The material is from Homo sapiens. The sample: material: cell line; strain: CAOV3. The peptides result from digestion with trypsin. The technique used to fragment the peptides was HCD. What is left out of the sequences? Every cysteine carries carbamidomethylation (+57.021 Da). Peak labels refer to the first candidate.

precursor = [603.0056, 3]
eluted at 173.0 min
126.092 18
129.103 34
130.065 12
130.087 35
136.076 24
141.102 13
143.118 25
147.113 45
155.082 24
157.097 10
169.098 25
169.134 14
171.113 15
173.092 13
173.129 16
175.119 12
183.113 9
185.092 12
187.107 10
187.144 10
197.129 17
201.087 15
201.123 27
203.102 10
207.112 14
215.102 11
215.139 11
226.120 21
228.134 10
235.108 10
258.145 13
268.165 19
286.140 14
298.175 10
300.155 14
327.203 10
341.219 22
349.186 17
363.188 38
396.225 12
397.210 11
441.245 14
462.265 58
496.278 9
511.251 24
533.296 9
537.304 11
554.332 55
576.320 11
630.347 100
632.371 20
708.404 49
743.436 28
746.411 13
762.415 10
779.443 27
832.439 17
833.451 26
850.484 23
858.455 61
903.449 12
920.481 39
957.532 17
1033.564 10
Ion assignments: 129.103 (y(1)-H2O), 130.087 (y(1)-NH3), 141.102 (internal PA-CO), 143.118 (a(1)), 147.113 (y(1)), 155.082 (internal PG), 157.097 (internal GV), 169.098 (internal PA), 171.113 (b(1)), 173.092 (y(3)-H2O 2+), 187.107 (internal VS), 215.102 (internal VD), 226.120 (internal PGA), 228.134 (b(2)), 258.145 (y(2)-H2O), 268.165 (internal LPG), 286.140 (internal AVD), 327.203 (b(3)), 363.188 (y(3)), 396.225 (internal PGAAV), 397.210 (internal DLPA), 441.245 (b(4)), 511.251 (internal PGAAVD), 533.296 (y(5)), 537.304 (b(5)-NH3), 554.332 (b(5)), 630.347 (y(6)), 708.404 (b(7)), 743.436 (y(7)), 762.415 (b(8)-NH3), 779.443 (b(8)), 833.451 (b(9)-NH3), 850.484 (b(9)), 858.455 (y(8)), 957.532 (y(9))
Top hit: (ac)-KGVNLPGAAVDLPAVSEK
Chance of being right: 99%
Other candidates: none found
Molecular formula: C80H135N21O26
Calculated mass: 1805.9887 Da
Bond coverage: 14 of 17
Protein: Pyruvate kinase PKM (PKM, P14618)
Order not shown by the fragments: P6-G7, A14-V15, S16-E17